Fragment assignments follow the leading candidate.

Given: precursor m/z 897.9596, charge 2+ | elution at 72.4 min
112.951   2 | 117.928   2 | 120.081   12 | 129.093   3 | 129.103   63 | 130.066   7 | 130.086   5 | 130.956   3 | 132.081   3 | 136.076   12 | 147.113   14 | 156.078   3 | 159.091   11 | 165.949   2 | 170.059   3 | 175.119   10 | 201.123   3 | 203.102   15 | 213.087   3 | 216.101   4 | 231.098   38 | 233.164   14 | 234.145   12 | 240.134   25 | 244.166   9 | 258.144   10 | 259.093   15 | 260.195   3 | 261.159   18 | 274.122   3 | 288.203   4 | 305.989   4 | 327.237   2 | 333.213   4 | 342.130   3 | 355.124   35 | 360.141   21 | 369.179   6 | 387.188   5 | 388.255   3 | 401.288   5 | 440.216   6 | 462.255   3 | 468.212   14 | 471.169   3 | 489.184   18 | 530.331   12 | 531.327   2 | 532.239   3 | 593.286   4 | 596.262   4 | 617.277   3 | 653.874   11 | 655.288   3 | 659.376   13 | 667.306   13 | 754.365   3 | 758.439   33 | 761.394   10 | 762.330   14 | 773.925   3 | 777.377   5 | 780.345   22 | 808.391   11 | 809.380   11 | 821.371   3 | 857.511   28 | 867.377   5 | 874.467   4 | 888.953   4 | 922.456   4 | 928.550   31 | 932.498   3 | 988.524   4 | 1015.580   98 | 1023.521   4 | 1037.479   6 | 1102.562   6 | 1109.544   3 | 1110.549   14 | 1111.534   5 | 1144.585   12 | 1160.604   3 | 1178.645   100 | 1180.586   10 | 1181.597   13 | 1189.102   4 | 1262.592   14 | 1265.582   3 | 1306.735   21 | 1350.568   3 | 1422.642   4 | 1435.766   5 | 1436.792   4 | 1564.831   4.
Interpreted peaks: y10 = 1178.645, y9 = 1015.580, b2 = 231.098, y6 = 758.439, y8 = 928.550, y7 = 857.511, int. EK-18 = 240.134, b6 = 780.345, b3 = 360.141, y11 = 1306.735, b4 = 489.184, int. EE = 259.093, a2 = 203.102, b6-18 = 762.330, y5 = 659.376, immonium Y = 136.076, y4 = 530.331, y11^2 = 653.874, int. EK = 258.144, y1 = 175.119, int. EEK-18 = 369.179, b9 = 1037.479, y3 = 401.288, y12 = 1435.766, int. EEK = 387.188, b7 = 867.377, prec-18^2 = 888.953, y13 = 1564.831, y2 = 288.203, b11 = 1265.582, b3-18 = 342.130, b2-18 = 213.087, b13^2 = 754.365, b4-18 = 471.169, b5 = 617.277
Plausible peptides:
1. TEEEKYSAVVEEIIR (99%)
Elemental formula: C78H127N19O29
Monoisotopic mass: 1793.9047 Da
Source protein: Protein translocase subunit SecA 2 (secA2, Q183M9)
Position in protein: 409-423
Organism: Clostridioides difficile
Order not fixed by the main ion series: T1-E2
Probably mixed in: QGADLQASTISQMEVSK [z=2] - y1 = 147.113, y2 = 234.145, y3 = 333.213, y4 = 462.255, y7 = 808.391, y11 = 1180.586

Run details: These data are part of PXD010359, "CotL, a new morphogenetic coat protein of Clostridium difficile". Sample: Clostridioides difficile 630. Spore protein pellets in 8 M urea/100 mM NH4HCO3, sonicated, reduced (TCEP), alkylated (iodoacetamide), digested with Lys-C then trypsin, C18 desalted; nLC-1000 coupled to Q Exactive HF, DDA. The protease used was trypsin. Acquisition: HCD on Q Exactive HF.